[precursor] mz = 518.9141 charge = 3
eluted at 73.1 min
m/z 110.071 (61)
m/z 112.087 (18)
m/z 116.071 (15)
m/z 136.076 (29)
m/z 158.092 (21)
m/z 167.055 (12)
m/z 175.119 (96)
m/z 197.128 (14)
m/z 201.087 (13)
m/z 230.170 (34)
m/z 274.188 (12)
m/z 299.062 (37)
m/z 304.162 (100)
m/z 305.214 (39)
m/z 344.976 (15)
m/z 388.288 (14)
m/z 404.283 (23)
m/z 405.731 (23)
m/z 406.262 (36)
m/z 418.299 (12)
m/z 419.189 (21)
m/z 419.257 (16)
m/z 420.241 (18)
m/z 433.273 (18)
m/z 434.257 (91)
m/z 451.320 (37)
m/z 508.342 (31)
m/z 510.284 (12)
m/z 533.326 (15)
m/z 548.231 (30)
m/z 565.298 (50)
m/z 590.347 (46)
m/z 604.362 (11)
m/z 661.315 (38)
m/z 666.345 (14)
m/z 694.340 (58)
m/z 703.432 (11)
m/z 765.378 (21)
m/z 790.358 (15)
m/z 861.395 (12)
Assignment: (tmtpro)-EMEAELEDER, probability 0.99
Elemental formula: C57[13C]7H104N14[15N]2O26S
Precursor error: +0.0 ppm
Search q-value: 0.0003
Species: Homo sapiens
Residues the ladder does not order: none
Fragment annotation: imm. R-NH3 = 112.09 | y1-NH3 = 158.09 | y1 = 175.12 | internal-EA = 201.09 | y2 = 304.16 | whole tag = 305.21 | a1 = 406.26 | y3 = 419.19 | b1 = 434.26 | y4 = 548.23 | b2 = 565.30 | y5 = 661.32 | a3 = 666.35 | b3 = 694.34 | b4 = 765.38 | y6 = 790.36 | y7 = 861.40

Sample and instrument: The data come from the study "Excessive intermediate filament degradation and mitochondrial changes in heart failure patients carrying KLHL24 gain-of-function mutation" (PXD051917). This one is from Homo sapiens. Protein digestion was performed with trypsin. Tandem mass spectra were obtained on Orbitrap Exploris 480 by means of HCD fragmentation.